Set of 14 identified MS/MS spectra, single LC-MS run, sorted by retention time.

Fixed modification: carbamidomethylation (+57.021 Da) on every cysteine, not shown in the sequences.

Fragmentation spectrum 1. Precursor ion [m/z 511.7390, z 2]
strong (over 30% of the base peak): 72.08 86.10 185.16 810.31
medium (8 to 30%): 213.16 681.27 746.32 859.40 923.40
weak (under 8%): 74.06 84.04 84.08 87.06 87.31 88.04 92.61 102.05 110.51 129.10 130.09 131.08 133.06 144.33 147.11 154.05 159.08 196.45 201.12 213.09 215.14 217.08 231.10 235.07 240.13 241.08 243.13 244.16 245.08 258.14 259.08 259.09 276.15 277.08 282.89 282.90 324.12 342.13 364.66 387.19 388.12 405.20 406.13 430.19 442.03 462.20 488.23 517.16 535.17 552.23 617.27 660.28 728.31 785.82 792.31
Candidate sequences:
- VLEEM(ox)EEK, confident, 99%
Fragment assignments:
147.11: y1
276.15: y2
405.20: y3
552.23: y4
681.27: y5
810.31: y6
923.40: y7
462.20: y7^2
213.16: b2
129.10: y1-H2O
130.09: y1-NH3
258.14: y2-H2O
387.19: y3-H2O
488.23: y4-CH4SO
617.27: y5-CH4SO
746.32: y6-CH4SO
792.31: y6-H2O
859.40: y7-CH4SO
185.16: a2
215.14: internal LE-CO
231.10: internal EE-CO
241.08: internal EE-H2O
243.13: internal LE
259.08: internal EM(ox)-H2O
259.09: internal EE
277.08: internal EM(ox)
388.12: internal EEM(ox)-H2O
406.13: internal EEM(ox)
535.17: internal EEM(ox)E
72.08: imm. V
84.04: imm. E-H2O
84.08: imm. K-NH3
86.10: imm. L/I
102.05: imm. E

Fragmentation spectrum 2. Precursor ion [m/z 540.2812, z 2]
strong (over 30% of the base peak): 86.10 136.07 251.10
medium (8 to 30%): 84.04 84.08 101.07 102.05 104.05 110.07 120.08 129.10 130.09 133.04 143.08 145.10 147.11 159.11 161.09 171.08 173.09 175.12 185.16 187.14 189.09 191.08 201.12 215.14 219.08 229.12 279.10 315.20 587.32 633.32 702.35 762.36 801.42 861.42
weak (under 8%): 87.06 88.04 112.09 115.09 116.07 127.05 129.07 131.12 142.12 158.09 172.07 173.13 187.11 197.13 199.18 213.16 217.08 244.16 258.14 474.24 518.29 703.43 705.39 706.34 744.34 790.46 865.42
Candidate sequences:
- ITCGYGLPAK, probable, 90%
Fragment assignments:
147.11: y1
315.20: y3
705.39: y7
865.42: y8
215.14: b2
129.10: y1-H2O
130.09: y1-NH3
201.12: y2-NH3
197.13: b2-H2O
187.14: a2
84.08: imm. K-NH3
86.10: imm. L/I
133.04: imm. C(cam)
136.07: imm. Y

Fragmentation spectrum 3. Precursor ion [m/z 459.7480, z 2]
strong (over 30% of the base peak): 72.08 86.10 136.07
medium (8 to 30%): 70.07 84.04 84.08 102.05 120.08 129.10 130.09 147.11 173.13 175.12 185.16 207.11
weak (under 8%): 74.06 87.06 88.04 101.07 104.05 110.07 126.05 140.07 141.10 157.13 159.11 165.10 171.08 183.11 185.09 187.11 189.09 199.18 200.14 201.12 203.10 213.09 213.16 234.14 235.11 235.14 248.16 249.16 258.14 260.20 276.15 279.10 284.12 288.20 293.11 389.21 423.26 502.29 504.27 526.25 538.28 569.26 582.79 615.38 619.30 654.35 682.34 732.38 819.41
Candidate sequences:
- VSLDESIR, confident, 99%
Fragment assignments:
175.12: y1
288.20: y2
504.27: y4
619.30: y5
732.38: y6
819.41: y7
187.11: b2
526.25: b5-H2O
159.11: a2
72.08: imm. V
84.04: imm. E-H2O
86.10: imm. L/I
88.04: imm. D
102.05: imm. E

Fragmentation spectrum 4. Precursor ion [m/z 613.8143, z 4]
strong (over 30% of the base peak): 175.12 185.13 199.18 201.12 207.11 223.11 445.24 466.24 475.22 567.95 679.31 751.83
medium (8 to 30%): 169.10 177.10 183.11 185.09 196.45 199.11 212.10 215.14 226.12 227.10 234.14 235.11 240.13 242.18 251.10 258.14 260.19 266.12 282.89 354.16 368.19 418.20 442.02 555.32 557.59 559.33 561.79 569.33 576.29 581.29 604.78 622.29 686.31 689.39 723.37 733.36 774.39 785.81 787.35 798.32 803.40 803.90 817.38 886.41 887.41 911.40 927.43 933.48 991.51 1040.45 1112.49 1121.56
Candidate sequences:
- GAHLSPTSPGPETVTSPSHGPVSPR, probable, 90%
Fragment assignments:
175.12: y1
555.32: y5
933.48: y9
1121.56: y11
774.39: y15^2
567.95: y17^3
266.12: b3
466.24: b5
733.36: b8-H2O

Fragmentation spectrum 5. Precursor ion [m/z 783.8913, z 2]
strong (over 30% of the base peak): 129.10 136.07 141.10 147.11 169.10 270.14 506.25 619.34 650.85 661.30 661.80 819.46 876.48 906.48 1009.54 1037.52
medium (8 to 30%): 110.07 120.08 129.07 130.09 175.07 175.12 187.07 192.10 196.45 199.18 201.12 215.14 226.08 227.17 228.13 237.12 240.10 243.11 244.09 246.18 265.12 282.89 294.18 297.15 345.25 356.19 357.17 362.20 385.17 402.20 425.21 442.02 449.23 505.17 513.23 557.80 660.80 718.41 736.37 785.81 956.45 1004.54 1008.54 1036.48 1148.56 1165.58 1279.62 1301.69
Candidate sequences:
- SSLNQMSTVLGSGSAK, confident, 99%
Fragment assignments:
147.11: y1
362.20: y4
449.23: y5
506.25: y6
619.34: y7
718.41: y8
819.46: y9
906.48: y10
1037.52: y11
1165.58: y12
1279.62: y13
175.07: b2
402.20: b4
129.10: y1-H2O
130.09: y1-NH3
201.12: y2-NH3
1148.56: y12-NH3
270.14: b3-H2O
385.17: b4-NH3
513.23: b5-NH3
228.13: internal LN
243.11: internal NQ
356.19: internal LNQ

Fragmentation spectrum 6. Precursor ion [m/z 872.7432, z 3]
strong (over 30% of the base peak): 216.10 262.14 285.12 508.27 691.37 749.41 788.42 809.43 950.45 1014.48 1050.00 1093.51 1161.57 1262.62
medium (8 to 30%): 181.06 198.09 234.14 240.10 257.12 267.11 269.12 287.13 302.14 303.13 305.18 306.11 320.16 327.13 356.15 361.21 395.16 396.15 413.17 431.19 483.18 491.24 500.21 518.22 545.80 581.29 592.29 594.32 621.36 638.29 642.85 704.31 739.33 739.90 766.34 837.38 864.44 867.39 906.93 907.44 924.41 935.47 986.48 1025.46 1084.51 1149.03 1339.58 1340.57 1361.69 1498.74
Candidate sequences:
- AGSSQSAGASAGADHVTPEADGALFVDK, confident, 99%
Fragment assignments:
262.14: y2
361.21: y3
508.27: y4
621.36: y5
749.41: y7
864.44: y8
935.47: y9
1161.57: y11
581.29: y11^2
1262.62: y12
1361.69: y13
1498.74: y14
906.93: y18^2
950.45: y19^2
1014.48: y21^2
1050.00: y22^2
1093.51: y23^2
216.10: b3
303.13: b4
431.19: b5
518.22: b6
491.24: y4-NH3
1084.51: y23-H2O^2
1149.03: y24-NH3^2
198.09: b3-H2O
285.12: b4-H2O
413.17: b5-H2O
500.21: b6-H2O
269.12: internal QSA-H2O
287.13: internal QSA
907.44: y18^2 M+1

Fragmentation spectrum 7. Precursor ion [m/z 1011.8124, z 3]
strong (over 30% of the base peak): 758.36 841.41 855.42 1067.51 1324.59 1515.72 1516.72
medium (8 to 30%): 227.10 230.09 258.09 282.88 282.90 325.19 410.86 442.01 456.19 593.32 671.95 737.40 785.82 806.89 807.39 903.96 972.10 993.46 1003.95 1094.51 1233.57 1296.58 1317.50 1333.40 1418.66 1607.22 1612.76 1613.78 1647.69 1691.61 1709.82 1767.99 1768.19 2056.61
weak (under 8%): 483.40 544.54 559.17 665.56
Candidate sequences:
- HLGLGFSEPEPCPPPPVQSQTETTDANK, probable, 90%
Fragment assignments:
1418.66: y13
1515.72: y14
758.36: y14^2
1612.76: y15
806.89: y15^2
1709.82: y16
855.42: y16^2
841.41: b8
1067.51: b10
1324.59: b12
227.10: internal EP
230.09: internal PC-CO
258.09: internal PC
325.19: internal PVQ
807.39: y15^2 M+1
1516.72: y14 M+1
1613.78: y15 M+1

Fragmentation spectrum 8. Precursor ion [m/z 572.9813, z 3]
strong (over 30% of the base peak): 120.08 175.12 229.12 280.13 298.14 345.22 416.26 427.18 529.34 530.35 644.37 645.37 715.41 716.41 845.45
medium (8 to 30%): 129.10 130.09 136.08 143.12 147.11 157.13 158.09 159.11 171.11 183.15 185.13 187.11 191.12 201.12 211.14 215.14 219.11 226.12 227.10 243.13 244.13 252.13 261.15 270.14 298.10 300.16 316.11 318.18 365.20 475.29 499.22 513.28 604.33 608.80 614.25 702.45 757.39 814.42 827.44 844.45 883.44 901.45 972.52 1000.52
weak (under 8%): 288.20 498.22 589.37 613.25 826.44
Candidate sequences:
- GAVREPFGSVLETLNK, confident, 99%
Fragment assignments:
147.11: y1
261.15: y2
475.29: y4
604.33: y5
513.28: b5
757.39: b7
814.42: b8
901.45: b9
1000.52: b10
129.10: y1-H2O
130.09: y1-NH3
244.13: y2-NH3
883.44: b9-H2O
972.52: a10
120.08: imm. F

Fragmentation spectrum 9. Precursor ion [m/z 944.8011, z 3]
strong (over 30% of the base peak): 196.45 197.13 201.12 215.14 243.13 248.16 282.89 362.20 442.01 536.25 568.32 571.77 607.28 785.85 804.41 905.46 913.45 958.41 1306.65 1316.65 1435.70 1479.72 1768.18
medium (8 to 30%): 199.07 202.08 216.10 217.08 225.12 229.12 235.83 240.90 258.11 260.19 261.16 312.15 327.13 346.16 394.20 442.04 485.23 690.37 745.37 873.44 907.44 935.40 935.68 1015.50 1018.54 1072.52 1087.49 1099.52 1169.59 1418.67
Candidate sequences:
- ELESQNQELAAALESSNLTNSQLNTK, probable, 90%
Fragment assignments:
248.16: y2
362.20: y3
690.37: y6
804.41: y7
905.46: y8
1018.54: y9
1306.65: y12
1435.70: y13
243.13: b2
958.41: b8
394.20: y7-NH3^2
1418.67: y13-NH3
225.12: b2-H2O
215.14: a2
485.23: internal NQEL

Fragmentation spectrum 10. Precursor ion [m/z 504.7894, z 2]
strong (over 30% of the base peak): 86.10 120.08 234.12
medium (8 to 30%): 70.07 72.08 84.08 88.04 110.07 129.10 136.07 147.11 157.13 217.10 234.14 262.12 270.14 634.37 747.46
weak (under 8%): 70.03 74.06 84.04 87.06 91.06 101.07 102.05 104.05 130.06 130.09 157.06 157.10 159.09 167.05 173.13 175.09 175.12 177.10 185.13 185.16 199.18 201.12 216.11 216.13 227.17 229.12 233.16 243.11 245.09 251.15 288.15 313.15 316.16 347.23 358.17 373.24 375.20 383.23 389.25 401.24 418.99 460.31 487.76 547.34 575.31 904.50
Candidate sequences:
- NFISSLLSK, confident, 99%
Fragment assignments:
147.11: y1
234.14: y2
347.23: y3
460.31: y4
547.34: y5
634.37: y6
747.46: y7
262.12: b2
375.20: b3
129.10: y1-H2O
130.09: y1-NH3
216.13: y2-H2O
245.09: b2-NH3
358.17: b3-NH3
87.06: a1
234.12: a2
173.13: internal IS-CO
199.18: internal LL-CO
201.12: internal IS
227.17: internal LL
270.14: internal ISS-H2O
288.15: internal ISS
401.24: internal ISSL
84.08: imm. K-NH3
86.10: imm. L/I
120.08: imm. F

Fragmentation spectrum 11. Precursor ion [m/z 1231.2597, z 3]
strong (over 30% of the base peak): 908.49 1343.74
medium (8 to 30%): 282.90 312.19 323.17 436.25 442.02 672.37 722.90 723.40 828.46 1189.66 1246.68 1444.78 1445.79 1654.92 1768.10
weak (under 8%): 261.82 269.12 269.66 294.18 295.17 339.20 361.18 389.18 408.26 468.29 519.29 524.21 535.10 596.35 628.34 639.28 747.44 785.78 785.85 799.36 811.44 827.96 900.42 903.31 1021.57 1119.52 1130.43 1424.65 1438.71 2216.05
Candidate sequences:
- GSYSYVAAGSSGNDYDLMAQPITPGPAIPGASQPVPR, probable, 90%
Fragment assignments:
468.29: y4
596.35: y5
811.44: y8
908.49: y9
1021.57: y10
1189.66: y12
1246.68: y13
1343.74: y14
672.37: y14^2
1444.78: y15
722.90: y15^2
1654.92: y17
827.96: y17^2
799.36: b8
639.28: b6-H2O
294.18: internal PVP
312.19: internal PIT
323.17: internal PGPA
339.20: internal QPI
436.25: internal PGPAI
723.40: y15^2 M+1
828.46: y17^2 M+1
1445.79: y15 M+1

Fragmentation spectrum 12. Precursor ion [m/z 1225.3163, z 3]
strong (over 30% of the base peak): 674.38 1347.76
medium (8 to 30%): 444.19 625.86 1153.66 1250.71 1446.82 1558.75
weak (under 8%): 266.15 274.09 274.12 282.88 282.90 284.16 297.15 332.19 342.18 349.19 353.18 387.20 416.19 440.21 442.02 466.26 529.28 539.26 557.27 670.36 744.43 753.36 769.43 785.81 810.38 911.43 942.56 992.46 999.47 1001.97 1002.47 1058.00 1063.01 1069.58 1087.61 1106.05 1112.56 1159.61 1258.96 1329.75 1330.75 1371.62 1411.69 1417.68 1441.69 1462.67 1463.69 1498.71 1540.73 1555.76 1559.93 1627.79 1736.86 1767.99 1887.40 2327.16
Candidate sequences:
- SKWDITGPGGLDMTVPSVCLIVPPPNPLSISLANK, probable, 90%
Fragment assignments:
332.19: y3
942.56: y9
1153.66: y11
1250.71: y12
625.86: y12^2
1347.76: y13
674.38: y13^2
1446.82: y14
1559.93: y15
999.47: b10
1112.56: b11
1558.75: b15
1058.00: b20^2
2327.16: b22
1329.75: y13-H2O
1330.75: y13-NH3
1441.69: b14-H2O
1540.73: b15-H2O
992.46: b19-H2O^2
1106.05: b21-NH3^2
266.15: internal VPS-H2O
274.12: internal CL
284.16: internal VPS
387.20: internal CLI
440.21: internal PGGLD
444.19: internal PSVC
557.27: internal PSVCL
670.36: internal PSVCLI

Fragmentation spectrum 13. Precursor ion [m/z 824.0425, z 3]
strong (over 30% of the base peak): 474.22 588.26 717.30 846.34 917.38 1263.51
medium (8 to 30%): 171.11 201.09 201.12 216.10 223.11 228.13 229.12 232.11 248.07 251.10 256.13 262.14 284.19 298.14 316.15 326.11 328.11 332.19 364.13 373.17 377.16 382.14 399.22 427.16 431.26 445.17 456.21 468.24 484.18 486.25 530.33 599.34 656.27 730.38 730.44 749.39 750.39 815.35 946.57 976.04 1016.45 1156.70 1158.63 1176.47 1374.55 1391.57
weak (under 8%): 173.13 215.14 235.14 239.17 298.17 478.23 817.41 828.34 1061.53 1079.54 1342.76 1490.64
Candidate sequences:
- GLIDSLMSYVQSCVAEENPDDK, confident, 99%
Fragment assignments:
262.14: y2
377.16: y3
474.22: y4
588.26: y5
717.30: y6
846.34: y7
917.38: y8
1016.45: y9
1176.47: y10
1263.51: y11
1391.57: y12
1490.64: y13
171.11: b2
284.19: b3
399.22: b4
486.25: b5
599.34: b6
730.38: b7
817.41: b8
1079.54: b10
456.21: y4-H2O
828.34: y7-H2O
1374.55: y12-NH3
468.24: b5-H2O
1061.53: b10-H2O
173.13: internal SL-CO
201.09: internal AE
201.12: internal SL
216.10: internal QS
223.11: internal SY-CO
228.13: internal VQ
229.12: internal ID
248.07: internal SC
251.10: internal SY
298.14: internal IDS-H2O
316.15: internal IDS
328.11: internal PDD
364.13: internal MSY-H2O
382.14: internal MSY
478.23: internal SYVQ

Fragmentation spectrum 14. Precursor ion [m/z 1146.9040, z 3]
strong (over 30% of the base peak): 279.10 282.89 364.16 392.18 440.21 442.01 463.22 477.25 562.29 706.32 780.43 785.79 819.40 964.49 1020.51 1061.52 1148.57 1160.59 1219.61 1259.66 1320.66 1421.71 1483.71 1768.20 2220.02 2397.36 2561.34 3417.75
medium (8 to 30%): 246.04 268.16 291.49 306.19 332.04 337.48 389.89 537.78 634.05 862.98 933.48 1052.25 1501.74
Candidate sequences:
- DYLAVTQVIDTNFGDEALDVVVELLNDIGCK, probable, 90%
Fragment assignments:
364.16: y3
477.25: y4
706.32: y6
819.40: y7
1061.52: y9
1160.59: y10
1259.66: y11
279.10: b2
392.18: b3
463.22: b4
562.29: b5
1219.61: b11

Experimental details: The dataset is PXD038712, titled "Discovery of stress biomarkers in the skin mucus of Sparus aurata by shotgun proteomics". This sample is of Sparus aurata origin. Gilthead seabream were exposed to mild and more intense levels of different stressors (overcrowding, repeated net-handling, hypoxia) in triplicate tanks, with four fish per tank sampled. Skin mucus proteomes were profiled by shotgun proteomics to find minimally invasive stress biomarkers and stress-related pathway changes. Experimental condition: material: skin mucus; treatment: repeated net-handling. The protease here was trypsin. The mass spectrometer was Q Exactive.